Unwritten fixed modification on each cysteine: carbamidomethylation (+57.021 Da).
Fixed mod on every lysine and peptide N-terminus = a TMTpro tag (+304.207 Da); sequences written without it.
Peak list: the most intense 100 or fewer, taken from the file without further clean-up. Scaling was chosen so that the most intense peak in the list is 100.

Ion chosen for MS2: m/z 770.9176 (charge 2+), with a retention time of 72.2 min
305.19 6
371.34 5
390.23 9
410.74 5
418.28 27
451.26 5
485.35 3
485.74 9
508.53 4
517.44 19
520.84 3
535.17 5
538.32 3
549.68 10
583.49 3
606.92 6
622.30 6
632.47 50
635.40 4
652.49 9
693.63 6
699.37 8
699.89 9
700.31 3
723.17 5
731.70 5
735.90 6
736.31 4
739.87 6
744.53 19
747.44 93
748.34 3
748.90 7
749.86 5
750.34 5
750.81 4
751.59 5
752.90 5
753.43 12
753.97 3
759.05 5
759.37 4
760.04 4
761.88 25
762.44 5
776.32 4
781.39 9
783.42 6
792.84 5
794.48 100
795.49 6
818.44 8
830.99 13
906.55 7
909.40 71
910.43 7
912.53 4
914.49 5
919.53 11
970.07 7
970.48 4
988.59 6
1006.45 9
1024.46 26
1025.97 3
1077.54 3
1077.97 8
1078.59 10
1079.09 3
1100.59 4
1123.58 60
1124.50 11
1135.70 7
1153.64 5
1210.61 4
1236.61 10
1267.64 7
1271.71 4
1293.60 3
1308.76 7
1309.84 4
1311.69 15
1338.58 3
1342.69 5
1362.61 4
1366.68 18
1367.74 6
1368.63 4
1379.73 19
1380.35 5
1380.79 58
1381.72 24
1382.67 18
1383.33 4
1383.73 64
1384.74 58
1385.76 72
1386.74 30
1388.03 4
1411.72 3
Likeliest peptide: LVDDATSFGGVR
Probability correct: 0.99
Other candidates: none
Mods: only the fixed ones | Molecular formula: C61[13C]7H110N16[15N]2O22 | Monoisotopic mass: 1539.8218 Da | Mass error: -0.7 ppm | Matched intensity: 45% | Backbone bonds with an ion: 10 of 11 | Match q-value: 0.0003 | Species: Streptomyces formicae | Observed mass: 1539.821 Da | Residues the ladder does not order: S7-F8
Annotation:
- 794.48: y(8)
- 747.44: b(4)
- 909.40: y(9)
- 1123.58: y(11)
- 632.47: b(3)
- 418.28: b(1)
- 1024.46: y(10)
- 761.88: precursor-H2O 2+
- 517.44: b(2)
- 1366.68: b(11)
- 1124.50: y(11) isotope
- 919.53: b(6)
- 390.23: a(1)
- 1006.45: y(10)-H2O or b(7)
- 818.44: b(5)
- 1135.70: b(8)-H2O
- 910.43: y(9) isotope
- 1267.64: b(10)
- 1367.74: b(11) isotope
- 622.30: y(6)
- 795.49: y(8) isotope
- 988.59: b(7)-H2O
- 1153.64: b(8)
- 1210.61: b(9)
- 748.34: b(4) isotope

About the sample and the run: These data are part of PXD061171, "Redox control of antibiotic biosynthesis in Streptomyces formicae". Organism of origin: Streptomyces formicae. Sample conditions: material: whole-cell biomass; medium: SFM agar; time: 5 days growth. Protein cleavage by trypsin. Spectra were recorded on Orbitrap Eclipse using CID fragmentation. Fragments were measured at unit resolution, so match them within 0.5 m/z.